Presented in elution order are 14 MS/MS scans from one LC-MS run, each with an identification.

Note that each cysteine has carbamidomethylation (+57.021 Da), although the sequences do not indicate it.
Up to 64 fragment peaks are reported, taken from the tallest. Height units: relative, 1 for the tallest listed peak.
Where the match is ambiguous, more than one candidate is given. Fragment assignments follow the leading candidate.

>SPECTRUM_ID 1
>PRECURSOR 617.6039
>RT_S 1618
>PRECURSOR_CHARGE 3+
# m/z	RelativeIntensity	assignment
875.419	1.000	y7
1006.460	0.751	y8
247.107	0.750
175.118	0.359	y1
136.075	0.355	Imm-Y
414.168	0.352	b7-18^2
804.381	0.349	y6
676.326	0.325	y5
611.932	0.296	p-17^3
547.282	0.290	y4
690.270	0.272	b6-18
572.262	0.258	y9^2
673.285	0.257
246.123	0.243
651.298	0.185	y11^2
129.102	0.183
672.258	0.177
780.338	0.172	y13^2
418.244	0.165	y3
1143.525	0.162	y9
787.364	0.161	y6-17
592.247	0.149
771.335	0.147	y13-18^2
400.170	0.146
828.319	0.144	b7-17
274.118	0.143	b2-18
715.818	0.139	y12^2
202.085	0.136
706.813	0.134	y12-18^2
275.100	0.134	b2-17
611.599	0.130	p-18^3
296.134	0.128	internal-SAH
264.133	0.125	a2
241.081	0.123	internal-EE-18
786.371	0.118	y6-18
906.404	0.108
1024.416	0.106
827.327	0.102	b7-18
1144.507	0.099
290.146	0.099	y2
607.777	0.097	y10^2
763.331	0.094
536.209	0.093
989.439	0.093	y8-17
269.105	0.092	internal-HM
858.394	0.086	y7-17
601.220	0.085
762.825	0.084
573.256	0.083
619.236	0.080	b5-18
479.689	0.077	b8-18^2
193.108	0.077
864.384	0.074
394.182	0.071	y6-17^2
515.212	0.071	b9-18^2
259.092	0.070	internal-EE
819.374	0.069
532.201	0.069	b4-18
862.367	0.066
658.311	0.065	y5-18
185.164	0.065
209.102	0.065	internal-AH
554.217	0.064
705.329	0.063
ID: QYEESAHMAQEEKDR
Assignment confidence: firm

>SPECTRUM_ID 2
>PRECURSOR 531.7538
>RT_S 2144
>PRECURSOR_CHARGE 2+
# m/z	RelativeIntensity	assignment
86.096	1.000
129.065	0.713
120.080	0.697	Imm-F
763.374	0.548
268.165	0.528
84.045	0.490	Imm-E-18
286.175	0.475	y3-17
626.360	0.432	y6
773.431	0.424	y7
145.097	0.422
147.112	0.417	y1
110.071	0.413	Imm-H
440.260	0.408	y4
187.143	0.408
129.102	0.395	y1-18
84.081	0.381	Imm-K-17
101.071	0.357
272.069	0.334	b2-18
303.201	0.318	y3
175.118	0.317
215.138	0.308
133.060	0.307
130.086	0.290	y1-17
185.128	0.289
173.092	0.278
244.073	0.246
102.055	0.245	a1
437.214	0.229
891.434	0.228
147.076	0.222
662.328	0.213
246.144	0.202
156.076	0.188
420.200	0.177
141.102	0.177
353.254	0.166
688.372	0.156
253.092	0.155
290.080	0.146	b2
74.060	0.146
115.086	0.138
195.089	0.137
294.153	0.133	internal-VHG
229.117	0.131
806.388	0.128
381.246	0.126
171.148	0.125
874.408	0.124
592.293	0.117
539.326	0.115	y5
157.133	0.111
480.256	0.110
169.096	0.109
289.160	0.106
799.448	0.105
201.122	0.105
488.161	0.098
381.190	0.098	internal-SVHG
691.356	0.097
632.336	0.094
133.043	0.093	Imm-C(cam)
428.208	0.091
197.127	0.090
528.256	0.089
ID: ECFSVHGVK
Assignment confidence: firm

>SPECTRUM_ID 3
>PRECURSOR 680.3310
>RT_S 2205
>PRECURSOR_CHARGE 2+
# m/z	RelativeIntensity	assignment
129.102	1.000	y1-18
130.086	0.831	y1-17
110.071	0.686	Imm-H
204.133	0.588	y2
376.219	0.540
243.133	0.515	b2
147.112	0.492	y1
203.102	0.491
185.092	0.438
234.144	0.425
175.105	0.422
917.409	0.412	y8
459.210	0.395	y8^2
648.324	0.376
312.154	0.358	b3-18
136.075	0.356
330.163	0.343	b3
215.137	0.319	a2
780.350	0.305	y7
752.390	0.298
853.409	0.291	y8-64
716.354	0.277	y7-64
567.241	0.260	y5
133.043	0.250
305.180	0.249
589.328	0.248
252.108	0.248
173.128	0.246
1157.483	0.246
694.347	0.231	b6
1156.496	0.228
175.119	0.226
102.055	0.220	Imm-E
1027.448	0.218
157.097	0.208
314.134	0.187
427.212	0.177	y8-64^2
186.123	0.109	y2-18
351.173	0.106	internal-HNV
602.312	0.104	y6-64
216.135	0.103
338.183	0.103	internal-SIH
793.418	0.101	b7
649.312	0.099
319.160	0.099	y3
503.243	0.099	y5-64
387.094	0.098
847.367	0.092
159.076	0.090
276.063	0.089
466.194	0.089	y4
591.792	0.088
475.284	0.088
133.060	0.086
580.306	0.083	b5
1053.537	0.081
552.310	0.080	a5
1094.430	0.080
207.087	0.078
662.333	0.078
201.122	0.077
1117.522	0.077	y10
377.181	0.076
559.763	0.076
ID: LESIHNVTM[Oxidation]DGK
Assignment confidence: firm
Likely co-fragmented peptide: TTEDCYNVAASK, 2+, precursor 679.80. Ions: b2 203.102, y2 234.144, y3 305.180, y4 376.219, y5 475.284, y6 589.328, y7 752.390, y9 1027.448

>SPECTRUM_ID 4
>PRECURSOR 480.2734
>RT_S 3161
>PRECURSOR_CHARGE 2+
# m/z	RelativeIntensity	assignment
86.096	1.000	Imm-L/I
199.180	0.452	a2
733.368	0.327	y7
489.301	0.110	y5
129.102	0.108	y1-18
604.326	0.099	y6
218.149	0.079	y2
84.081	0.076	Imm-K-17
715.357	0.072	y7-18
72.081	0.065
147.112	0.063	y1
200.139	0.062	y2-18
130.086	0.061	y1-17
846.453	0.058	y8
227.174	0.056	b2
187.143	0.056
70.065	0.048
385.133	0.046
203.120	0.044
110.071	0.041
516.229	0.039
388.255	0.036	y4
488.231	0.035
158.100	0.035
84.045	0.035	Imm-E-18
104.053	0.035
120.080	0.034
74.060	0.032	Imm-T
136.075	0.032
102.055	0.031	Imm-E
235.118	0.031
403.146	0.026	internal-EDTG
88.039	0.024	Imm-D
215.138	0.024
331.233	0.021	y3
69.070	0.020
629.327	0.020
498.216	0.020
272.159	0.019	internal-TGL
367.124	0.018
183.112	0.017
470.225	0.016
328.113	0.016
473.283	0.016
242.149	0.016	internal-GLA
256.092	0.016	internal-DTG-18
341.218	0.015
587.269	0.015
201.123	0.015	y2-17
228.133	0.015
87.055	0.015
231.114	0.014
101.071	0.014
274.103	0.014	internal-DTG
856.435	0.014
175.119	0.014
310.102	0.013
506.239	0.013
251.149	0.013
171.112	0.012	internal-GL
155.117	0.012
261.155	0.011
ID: LIEDTGLAK
Assignment confidence: firm

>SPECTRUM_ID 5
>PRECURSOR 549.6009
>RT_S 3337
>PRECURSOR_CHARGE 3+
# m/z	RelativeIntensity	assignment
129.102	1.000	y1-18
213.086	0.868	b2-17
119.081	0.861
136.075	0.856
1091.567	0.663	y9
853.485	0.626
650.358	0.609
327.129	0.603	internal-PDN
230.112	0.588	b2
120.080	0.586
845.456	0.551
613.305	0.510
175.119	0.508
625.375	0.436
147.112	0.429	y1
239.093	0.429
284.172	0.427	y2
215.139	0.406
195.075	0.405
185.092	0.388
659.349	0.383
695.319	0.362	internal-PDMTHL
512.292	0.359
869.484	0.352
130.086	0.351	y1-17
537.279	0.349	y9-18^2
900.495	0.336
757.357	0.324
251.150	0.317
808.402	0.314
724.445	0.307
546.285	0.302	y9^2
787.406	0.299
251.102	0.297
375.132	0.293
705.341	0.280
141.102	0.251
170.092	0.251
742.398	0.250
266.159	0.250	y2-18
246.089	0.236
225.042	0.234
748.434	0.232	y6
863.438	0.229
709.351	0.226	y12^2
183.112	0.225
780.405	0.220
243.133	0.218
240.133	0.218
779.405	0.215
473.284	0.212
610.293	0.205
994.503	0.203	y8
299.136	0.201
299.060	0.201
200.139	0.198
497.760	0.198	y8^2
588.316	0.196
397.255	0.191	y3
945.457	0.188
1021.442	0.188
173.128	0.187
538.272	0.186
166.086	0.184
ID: TQPDNPDMTHLIHK
Assignment confidence: firm

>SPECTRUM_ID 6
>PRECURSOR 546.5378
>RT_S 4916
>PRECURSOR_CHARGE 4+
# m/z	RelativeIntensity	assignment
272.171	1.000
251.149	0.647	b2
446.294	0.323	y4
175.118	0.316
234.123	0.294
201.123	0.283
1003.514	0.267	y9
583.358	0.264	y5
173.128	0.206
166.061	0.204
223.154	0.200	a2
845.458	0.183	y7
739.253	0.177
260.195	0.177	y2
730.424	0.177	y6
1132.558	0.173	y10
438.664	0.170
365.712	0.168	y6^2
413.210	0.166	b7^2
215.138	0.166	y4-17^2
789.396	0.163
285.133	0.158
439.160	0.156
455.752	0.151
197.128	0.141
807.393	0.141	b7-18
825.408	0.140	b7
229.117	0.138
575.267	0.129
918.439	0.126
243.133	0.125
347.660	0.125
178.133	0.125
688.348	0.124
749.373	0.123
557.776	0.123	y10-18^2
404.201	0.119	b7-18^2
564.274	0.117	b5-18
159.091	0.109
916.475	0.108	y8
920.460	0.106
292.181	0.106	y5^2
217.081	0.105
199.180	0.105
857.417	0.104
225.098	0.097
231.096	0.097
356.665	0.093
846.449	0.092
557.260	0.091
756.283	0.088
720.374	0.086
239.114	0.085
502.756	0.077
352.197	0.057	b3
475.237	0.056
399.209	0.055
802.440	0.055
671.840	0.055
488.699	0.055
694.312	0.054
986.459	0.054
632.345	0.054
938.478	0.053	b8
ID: LHTETKDIIESADFHSVLK
Assignment confidence: firm

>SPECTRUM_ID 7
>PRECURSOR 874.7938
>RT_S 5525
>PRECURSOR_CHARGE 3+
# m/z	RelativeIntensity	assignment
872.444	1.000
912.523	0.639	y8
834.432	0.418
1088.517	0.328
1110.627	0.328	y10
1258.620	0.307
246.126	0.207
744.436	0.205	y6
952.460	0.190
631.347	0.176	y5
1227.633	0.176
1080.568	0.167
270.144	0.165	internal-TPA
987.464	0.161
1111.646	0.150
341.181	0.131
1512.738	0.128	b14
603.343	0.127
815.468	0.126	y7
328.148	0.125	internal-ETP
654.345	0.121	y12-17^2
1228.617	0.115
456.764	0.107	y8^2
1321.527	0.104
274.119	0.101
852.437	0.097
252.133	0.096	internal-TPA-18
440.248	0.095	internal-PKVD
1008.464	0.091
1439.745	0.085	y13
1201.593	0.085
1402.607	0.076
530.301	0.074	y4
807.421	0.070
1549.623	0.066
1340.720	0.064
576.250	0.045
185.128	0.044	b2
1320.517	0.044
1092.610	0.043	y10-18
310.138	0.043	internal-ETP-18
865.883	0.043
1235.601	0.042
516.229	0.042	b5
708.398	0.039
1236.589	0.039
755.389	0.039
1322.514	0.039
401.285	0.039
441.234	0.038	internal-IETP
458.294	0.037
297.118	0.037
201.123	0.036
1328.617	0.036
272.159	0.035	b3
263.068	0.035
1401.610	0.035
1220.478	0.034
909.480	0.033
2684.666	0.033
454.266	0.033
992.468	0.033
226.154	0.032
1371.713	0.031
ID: IASEDIETPKVDVDPTPALTVQQR
Assignment confidence: good

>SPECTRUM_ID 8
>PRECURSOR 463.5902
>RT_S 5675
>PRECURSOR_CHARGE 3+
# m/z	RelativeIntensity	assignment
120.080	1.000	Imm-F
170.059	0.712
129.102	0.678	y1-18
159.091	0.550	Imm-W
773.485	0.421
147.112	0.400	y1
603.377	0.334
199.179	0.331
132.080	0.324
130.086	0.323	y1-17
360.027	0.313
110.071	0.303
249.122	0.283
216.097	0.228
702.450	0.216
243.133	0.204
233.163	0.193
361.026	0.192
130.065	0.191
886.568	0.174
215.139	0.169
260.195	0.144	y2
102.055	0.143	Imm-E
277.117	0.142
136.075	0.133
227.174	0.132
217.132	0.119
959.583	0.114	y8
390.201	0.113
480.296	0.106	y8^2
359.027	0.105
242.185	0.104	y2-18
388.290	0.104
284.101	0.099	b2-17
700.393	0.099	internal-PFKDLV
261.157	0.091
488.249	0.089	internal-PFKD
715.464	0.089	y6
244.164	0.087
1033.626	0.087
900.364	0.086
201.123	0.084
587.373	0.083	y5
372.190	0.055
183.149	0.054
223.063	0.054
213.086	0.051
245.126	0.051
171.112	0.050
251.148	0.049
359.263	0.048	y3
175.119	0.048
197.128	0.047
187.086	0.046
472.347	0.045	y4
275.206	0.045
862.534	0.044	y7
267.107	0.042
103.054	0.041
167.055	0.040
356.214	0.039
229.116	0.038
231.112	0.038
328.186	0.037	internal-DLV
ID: WNEPFKDLVIK
Assignment confidence: firm
Likely co-fragmented peptide: ILEFIAVSQLKK, 3+, precursor 463.62. Ions: b2 227.174, y2 275.206, b3 356.214, y3 388.290, y5 603.377, y6 702.450, y7 773.485, y8 886.568

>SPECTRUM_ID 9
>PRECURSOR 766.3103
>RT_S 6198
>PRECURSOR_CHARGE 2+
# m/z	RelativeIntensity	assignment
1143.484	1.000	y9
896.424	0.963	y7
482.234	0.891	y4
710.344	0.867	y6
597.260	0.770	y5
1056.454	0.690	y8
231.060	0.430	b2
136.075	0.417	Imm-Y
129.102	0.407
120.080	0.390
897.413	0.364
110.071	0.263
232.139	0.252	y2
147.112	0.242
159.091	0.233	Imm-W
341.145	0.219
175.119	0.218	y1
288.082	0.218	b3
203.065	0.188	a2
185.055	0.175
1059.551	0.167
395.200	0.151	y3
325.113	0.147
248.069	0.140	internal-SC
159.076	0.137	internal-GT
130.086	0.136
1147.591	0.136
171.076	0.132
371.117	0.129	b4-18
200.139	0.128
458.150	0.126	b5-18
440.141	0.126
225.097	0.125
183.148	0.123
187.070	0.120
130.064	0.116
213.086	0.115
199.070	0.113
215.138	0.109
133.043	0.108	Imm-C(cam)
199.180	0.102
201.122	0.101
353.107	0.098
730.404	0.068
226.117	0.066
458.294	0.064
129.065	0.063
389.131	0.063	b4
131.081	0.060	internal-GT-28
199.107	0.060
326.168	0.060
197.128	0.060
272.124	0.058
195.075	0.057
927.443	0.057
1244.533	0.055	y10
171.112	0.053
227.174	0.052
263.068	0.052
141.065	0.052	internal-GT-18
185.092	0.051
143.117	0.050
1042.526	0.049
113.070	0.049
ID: DDGTSCWLDSYGR
Assignment confidence: firm

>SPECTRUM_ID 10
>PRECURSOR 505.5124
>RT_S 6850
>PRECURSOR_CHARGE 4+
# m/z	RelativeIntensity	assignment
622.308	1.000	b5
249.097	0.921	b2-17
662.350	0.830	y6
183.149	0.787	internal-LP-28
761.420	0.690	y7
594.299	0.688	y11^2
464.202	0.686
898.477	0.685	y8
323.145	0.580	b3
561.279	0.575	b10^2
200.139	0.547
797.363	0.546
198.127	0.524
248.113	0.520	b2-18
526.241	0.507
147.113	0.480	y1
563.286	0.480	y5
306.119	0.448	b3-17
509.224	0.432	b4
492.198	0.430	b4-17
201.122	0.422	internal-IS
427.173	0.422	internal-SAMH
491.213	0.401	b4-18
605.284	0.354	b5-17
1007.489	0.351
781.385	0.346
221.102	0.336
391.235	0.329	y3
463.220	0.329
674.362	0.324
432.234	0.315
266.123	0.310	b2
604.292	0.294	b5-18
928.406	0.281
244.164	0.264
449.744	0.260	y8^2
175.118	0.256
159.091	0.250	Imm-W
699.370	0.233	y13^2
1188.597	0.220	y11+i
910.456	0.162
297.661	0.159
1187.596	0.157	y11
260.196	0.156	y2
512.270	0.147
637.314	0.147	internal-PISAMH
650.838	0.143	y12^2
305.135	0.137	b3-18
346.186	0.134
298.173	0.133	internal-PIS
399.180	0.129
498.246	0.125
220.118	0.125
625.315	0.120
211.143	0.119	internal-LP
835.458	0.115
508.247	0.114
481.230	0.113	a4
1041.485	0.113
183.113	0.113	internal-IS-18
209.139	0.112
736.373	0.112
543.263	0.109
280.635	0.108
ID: QHGWLPISAMHVVGDMLK
Assignment confidence: firm

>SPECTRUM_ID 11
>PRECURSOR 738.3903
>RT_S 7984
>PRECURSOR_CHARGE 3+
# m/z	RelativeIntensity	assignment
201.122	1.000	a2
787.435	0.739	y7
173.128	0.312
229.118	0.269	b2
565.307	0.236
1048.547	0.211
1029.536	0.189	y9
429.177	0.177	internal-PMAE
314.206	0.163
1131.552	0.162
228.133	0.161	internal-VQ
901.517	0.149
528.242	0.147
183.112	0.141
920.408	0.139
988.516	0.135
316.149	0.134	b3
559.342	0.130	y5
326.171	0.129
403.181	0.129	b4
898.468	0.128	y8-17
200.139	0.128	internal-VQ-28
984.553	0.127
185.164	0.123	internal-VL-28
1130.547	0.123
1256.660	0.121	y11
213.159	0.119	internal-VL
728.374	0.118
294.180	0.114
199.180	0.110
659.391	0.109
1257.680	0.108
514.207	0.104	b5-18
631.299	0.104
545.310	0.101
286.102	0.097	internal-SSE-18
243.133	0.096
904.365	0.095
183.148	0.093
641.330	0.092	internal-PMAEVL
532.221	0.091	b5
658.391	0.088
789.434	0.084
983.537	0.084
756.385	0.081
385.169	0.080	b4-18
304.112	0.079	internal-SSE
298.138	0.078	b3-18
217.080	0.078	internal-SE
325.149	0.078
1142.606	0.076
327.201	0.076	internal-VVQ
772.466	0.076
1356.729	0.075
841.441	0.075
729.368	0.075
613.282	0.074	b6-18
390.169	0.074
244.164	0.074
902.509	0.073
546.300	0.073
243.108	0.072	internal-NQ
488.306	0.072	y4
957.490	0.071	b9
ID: DLSSEVVQVNLNQPMAEVLK
Assignment confidence: firm

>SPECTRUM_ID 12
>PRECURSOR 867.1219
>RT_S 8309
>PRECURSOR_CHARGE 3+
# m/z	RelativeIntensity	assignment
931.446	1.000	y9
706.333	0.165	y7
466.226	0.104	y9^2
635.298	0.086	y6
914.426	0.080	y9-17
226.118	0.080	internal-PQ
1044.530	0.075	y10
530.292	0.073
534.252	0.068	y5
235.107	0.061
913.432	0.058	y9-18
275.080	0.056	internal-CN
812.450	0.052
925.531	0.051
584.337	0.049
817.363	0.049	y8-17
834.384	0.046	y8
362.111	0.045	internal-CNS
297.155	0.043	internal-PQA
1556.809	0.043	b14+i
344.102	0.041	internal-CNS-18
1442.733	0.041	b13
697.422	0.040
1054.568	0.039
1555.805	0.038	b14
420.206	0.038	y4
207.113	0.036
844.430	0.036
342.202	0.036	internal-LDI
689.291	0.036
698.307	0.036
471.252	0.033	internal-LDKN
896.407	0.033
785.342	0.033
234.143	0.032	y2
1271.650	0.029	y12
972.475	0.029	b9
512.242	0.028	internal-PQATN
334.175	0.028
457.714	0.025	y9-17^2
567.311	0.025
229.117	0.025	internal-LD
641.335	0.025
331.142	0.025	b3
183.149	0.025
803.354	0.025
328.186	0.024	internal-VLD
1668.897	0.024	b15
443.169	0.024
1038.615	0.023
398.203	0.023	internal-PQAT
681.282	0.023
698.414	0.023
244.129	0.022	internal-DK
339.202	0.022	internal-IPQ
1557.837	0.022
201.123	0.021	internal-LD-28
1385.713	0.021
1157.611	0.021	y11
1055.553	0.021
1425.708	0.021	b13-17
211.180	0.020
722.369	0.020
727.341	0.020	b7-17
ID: GICNSVLDILDKNLIPQATNGESK
Assignment confidence: firm

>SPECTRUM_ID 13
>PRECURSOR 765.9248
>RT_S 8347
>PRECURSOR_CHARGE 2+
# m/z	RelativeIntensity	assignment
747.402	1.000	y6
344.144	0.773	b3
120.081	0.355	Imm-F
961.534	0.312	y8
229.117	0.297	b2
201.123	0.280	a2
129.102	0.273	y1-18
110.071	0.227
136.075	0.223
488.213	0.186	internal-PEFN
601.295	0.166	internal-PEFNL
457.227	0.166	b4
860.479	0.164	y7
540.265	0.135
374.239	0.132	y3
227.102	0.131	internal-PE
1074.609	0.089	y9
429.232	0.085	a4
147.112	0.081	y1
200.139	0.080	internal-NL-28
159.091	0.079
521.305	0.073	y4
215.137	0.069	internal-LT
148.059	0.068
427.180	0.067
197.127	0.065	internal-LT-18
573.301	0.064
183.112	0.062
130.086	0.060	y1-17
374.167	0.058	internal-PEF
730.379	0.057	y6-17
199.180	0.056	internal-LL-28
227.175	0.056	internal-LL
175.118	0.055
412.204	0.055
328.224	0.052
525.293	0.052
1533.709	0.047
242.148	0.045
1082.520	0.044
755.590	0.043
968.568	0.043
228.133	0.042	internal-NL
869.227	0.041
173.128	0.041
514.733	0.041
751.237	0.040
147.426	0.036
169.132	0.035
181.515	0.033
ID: LDDLLTIPEFNLK
Assignment confidence: firm

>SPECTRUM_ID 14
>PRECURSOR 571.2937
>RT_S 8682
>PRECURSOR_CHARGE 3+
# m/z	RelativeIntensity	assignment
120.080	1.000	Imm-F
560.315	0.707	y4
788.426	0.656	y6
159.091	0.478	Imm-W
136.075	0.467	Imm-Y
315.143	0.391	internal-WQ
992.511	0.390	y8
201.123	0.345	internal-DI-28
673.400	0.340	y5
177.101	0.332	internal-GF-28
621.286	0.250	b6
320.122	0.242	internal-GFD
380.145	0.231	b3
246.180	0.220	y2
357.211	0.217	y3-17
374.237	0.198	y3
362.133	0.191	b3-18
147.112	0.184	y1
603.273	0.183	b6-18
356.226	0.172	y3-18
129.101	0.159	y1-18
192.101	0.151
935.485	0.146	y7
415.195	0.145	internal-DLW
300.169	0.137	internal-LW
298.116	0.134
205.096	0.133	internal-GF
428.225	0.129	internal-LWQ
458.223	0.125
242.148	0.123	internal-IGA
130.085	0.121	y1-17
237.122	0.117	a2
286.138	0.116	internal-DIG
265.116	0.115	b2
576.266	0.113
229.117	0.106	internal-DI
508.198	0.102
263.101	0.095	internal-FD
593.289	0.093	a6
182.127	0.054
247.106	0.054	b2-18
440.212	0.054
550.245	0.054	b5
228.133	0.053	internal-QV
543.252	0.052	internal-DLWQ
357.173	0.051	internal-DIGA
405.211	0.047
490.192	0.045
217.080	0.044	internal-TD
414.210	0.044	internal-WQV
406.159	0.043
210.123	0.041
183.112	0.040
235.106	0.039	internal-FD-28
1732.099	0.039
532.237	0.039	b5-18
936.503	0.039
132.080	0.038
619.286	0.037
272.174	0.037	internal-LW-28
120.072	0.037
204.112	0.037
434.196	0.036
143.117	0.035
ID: YTDIGAVGFDLWQVK
Assignment confidence: firm

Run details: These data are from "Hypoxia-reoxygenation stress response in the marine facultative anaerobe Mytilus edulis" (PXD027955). The biological material was derived from Mytilus edulis. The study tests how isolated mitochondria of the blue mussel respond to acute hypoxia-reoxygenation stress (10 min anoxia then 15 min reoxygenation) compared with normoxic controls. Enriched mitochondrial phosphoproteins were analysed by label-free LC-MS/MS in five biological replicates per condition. Conditions of this sample: material: digestive gland mitochondria; extract: phosphoprotein enrichment; treatment: hypoxia-reoxygenation (10 min anoxia, 15 min reoxygenation). For digestion, trypsin was used. Instrument used: Q Exactive.